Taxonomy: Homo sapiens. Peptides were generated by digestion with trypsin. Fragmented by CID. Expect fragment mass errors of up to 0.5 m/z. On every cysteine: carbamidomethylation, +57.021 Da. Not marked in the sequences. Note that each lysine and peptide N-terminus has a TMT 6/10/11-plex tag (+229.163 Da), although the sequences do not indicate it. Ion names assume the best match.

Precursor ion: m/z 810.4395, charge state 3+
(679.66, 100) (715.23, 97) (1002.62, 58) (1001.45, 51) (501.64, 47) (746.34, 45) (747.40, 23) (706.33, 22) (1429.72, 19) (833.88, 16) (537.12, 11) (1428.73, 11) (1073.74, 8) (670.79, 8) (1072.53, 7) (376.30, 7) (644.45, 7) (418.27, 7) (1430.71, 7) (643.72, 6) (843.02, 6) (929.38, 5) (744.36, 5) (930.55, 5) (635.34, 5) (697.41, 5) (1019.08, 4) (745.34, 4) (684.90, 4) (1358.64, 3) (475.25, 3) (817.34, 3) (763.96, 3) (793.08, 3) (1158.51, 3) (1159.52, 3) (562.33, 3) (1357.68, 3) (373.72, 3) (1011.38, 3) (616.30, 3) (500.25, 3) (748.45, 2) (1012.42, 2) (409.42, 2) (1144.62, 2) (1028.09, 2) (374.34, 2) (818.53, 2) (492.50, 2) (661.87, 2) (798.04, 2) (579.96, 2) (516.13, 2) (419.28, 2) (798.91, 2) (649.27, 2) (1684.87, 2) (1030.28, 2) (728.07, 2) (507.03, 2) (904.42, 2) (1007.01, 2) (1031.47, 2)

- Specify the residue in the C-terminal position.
  Lysine [K].

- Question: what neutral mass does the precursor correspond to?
  First m/z − 1.00728, then × 3: 2428.297 Da.

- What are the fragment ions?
  y1 376.30
y2 475.25
y3 562.33
y5 746.34
y5(2+) 373.72
y6 817.34
y6(2+) 409.42
y7 904.42
y8 1001.45
y8(2+) 501.64
y9 1072.53
y9(2+) 537.12
b2 418.27
b4 616.30
b5 744.36
b7 929.38
b9 1158.51
b10(2+) 643.72
b11 1357.68
b11(2+) 679.66
b12 1428.73
b12(2+) 715.23
b11-18(2+) or b11-17(2+) 670.79
b12-18(2+) or b12-17(2+) 706.33
b15-18(2+) or b15-17(2+) 833.88
b2+i 419.28
y5+i 747.40

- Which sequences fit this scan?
  STPTQGQTQQAAPSAPSSVK, 0.99

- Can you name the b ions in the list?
  b2, b4, b5, b7, b9, b10, b11 and b12.

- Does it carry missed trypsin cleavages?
  Zero missed sites.

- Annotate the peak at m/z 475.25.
  Peak at m/z 475.25, assigned y2: the last 2 residues (VK), charge 1+.